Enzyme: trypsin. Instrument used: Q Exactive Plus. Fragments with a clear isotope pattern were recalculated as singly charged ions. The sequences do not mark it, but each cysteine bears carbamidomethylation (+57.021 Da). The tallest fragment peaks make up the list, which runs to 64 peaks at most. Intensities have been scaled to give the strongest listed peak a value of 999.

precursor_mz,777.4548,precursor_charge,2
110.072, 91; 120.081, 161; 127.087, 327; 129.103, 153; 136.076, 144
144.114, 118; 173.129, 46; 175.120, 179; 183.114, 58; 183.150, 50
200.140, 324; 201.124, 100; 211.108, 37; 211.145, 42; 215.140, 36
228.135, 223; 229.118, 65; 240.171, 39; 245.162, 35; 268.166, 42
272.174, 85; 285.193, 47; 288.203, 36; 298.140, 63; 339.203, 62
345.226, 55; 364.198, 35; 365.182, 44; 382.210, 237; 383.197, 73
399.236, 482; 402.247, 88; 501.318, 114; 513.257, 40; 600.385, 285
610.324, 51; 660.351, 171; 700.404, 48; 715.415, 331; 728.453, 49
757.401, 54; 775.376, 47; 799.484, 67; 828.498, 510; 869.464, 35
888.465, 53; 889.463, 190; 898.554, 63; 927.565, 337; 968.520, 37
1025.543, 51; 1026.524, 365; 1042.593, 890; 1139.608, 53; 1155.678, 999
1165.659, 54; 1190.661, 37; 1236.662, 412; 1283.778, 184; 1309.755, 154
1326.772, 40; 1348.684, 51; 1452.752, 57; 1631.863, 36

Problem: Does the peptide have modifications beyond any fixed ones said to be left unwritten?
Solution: Yes. Modification(s): carbamylation on K3.

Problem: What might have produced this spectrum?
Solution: NLK[Carbamyl]LDVLDVVNLR (90%)

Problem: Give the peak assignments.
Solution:
* 175.120 = y(1)
* 200.140 = a(2)
* 201.124 = internal LD-CO
* 211.108 = b(2)-NH3
* 228.135 = b(2)
* 229.118 = internal LD
* 285.193 = internal LK[Carbamyl]
* 288.203 = y(2)
* 382.210 = b(3)-NH3
* 399.236 = b(3)
* 402.247 = y(3)
* 501.318 = y(4)
* 600.385 = y(5)
* 610.324 = b(5)-NH3
* 715.415 = y(6)
* 828.498 = y(7)
* 927.565 = y(8)
* 1042.593 = y(9)
* 1155.678 = y(10)
* 1309.755 = y(11)-NH3
* 1326.772 = y(11)

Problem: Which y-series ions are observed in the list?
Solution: y1, y2, y3, y4, y5, y6, y7, y8, y9, y10 and y11.

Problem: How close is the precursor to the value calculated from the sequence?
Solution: Theory gives m/z 777.4541; the error is then +0.9 ppm.

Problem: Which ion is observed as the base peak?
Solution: Identity of m/z 1155.678: y(10) - the last 10 residues (LDVLDVVNLR), charge 1+.

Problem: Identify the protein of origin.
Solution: Aldo/keto reductase family oxidoreductase (HWQ14_17525, A0A7H8UHH3), residues 118 to 130.